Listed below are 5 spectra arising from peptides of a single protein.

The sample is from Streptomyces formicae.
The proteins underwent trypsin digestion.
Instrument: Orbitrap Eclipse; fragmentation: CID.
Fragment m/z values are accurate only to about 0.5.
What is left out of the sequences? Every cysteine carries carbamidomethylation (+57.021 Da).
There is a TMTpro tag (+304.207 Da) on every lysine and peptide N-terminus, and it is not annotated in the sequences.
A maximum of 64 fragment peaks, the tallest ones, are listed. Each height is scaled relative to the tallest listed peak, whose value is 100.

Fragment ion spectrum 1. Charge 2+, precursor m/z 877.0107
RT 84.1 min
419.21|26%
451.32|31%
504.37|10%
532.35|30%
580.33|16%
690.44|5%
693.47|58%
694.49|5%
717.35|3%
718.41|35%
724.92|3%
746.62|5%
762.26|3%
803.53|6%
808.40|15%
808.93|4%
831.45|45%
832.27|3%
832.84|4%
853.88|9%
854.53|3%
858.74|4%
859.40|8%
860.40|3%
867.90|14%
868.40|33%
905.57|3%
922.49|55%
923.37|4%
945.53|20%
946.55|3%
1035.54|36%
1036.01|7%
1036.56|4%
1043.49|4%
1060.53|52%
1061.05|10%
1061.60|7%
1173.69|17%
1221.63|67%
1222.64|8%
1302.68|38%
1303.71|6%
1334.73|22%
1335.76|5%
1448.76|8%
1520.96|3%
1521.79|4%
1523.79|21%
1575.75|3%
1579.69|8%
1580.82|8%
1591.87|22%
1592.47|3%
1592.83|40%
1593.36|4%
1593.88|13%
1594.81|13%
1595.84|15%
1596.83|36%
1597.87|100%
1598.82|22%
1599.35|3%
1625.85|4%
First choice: NIWINDLEK, 99%
Explained peaks: 451.32 (y1) | 580.33 (y2) | 693.47 (y3) | 808.40 (y4) | 922.49 (y5) | 1035.54 (y6) | 1221.63 (y7) | 1334.73 (y8) | 419.21 (b1) | 532.35 (b2) | 718.41 (b3) | 831.45 (b4) | 945.53 (b5) | 1060.53 (b6) | 1173.69 (b7) | 1302.68 (b8) | 905.57 (y5-NH3) | 1043.49 (b6-NH3) | 504.37 (a2) | 690.44 (a3) | 803.53 (a4) | 868.40 (precursor-H2O++) | 694.49 (y3 isotope) | 832.27 (b4 isotope) | 923.37 (y5 isotope) | 946.55 (b5 isotope) | 1222.64 (y7 isotope) | 1303.71 (b8 isotope) | 1335.76 (y8 isotope)

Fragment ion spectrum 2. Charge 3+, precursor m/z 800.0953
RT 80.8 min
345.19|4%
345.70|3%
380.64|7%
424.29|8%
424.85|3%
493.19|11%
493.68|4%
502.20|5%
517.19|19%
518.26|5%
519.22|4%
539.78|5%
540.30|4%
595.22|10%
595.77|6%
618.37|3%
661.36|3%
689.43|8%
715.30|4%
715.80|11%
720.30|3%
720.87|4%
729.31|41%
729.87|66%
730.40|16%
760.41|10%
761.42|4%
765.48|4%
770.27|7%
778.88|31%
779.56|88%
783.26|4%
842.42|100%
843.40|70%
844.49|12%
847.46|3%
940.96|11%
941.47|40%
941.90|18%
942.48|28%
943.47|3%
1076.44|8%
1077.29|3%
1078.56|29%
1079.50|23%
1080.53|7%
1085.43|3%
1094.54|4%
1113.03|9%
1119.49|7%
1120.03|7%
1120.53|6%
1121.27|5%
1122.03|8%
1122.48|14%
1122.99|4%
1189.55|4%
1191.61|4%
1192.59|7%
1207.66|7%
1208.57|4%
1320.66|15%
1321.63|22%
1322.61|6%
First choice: VDVAASCSLLHVPIDAAAER, 99%
Explained peaks: 517.19 (y5) | 842.42 (y8) | 941.47 (y9) | 1078.56 (y10) | 539.78 (y10++) | 1191.61 (y11) | 940.96 (y18++) | 618.37 (b3) | 689.43 (b4) | 760.41 (b5) | 847.46 (b6) | 424.29 (b6++) | 1094.54 (b8) | 1207.66 (b9) | 1320.66 (b10) | 729.87 (b11++) | 778.88 (b12++) | 941.90 (b15++) | 1113.03 (b19++) | 1076.44 (b8-H2O) | 1189.55 (b9-H2O) | 518.26 (y5 isotope) | 761.42 (b5 isotope) | 843.40 (y8 isotope) | 1077.29 (b8-H2O isotope) | 1079.50 (y10 isotope) | 1208.57 (b9 isotope)

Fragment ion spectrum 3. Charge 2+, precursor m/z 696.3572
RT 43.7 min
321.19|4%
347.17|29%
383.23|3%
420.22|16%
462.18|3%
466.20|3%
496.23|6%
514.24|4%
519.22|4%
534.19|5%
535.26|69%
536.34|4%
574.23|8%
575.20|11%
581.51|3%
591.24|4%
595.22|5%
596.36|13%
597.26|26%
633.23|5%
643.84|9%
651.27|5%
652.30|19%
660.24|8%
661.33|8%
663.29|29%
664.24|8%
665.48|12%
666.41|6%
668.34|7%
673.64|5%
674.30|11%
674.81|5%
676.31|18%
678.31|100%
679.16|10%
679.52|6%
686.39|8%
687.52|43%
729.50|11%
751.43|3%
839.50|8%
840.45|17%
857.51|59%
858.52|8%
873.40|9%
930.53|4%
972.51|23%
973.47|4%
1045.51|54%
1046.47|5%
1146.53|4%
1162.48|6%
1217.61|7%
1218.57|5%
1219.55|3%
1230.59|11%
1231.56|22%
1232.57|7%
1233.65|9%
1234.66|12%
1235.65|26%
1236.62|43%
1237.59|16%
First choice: DDQPLGDTAR, 99%
Explained peaks: 347.17 (y3) | 462.18 (y4) | 519.22 (y5) | 729.50 (y7) | 857.51 (y8) | 972.51 (y9) | 420.22 (b1) | 535.26 (b2) | 663.29 (b3) | 873.40 (b5) | 930.53 (b6) | 1045.51 (b7) | 1146.53 (b8) | 1217.61 (b9) | 839.50 (y8-H2O) | 840.45 (y8-NH3) | 687.52 (precursor-H2O++) | 536.34 (b2 isotope) | 664.24 (b3 isotope) | 858.52 (y8 isotope) | 973.47 (y9 isotope) | 1046.47 (b7 isotope) | 1218.57 (b9 isotope)

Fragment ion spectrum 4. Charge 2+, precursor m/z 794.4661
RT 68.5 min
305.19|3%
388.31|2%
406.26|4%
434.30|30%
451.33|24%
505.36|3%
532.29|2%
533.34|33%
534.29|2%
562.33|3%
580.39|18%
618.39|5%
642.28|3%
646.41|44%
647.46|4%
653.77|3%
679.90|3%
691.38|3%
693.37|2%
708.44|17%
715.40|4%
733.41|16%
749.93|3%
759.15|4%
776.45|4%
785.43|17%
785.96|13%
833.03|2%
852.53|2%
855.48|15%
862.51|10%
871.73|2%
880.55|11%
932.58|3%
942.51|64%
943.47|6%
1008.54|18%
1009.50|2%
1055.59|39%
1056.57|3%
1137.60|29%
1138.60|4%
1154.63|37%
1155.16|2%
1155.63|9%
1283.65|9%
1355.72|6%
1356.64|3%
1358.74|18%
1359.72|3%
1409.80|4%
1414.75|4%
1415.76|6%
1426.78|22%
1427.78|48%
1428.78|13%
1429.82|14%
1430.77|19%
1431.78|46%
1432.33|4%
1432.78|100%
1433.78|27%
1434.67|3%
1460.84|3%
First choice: EVISFQEK, 99%
Explained peaks: 451.33 (y1) | 580.39 (y2) | 708.44 (y3) | 855.48 (y4) | 942.51 (y5) | 1055.59 (y6) | 1154.63 (y7) | 434.30 (b1) | 533.34 (b2) | 646.41 (b3) | 733.41 (b4) | 880.55 (b5) | 1008.54 (b6) | 1137.60 (b7) | 562.33 (y2-H2O) | 691.38 (y3-NH3) | 715.40 (b4-H2O) | 862.51 (b5-H2O) | 406.26 (a1) | 505.36 (a2) | 618.39 (a3) | 852.53 (a5) | 785.43 (precursor-H2O++) | 534.29 (b2 isotope) | 647.46 (b3 isotope) | 943.47 (y5 isotope) | 1009.50 (b6 isotope) | 1056.57 (y6 isotope) | 1138.60 (b7 isotope)

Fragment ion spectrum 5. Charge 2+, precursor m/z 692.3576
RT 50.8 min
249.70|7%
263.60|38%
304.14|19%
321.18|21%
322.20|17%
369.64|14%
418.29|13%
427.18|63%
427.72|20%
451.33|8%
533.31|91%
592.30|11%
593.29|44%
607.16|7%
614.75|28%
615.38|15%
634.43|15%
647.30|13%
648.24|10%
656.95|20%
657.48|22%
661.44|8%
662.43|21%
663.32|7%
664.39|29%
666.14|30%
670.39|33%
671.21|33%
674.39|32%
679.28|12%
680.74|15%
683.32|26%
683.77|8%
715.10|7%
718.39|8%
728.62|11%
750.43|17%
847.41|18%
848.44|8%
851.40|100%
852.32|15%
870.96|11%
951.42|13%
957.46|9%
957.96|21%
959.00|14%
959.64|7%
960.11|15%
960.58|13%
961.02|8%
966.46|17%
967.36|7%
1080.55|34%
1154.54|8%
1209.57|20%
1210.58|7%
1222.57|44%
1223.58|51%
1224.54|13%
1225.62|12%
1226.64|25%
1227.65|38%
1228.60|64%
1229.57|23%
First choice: LDTPGYEER, 99%
Explained peaks: 304.14 (y2) | 750.43 (y6) | 851.40 (y7) | 966.46 (y8) | 418.29 (b1) | 533.31 (b2) | 634.43 (b3) | 951.42 (b6) | 1080.55 (b7) | 1209.57 (b8) | 683.32 (precursor-H2O++) | 852.32 (y7 isotope) | 967.36 (y8 isotope) | 1210.58 (b8 isotope)

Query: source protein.
5-methyltetrahydropteroyltriglutamate--homocysteine methyltransferase (metE, A0A291QLD3).

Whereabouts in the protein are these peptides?
NIWINDLEK (306-314), VDVAASCSLLHVPIDAAAER (329-348), LDTPGYEER (467-475), EVISFQEK (482-489), DDQPLGDTAR (581-590).

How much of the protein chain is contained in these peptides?
Residue count: 56 covered of 772 total (7%).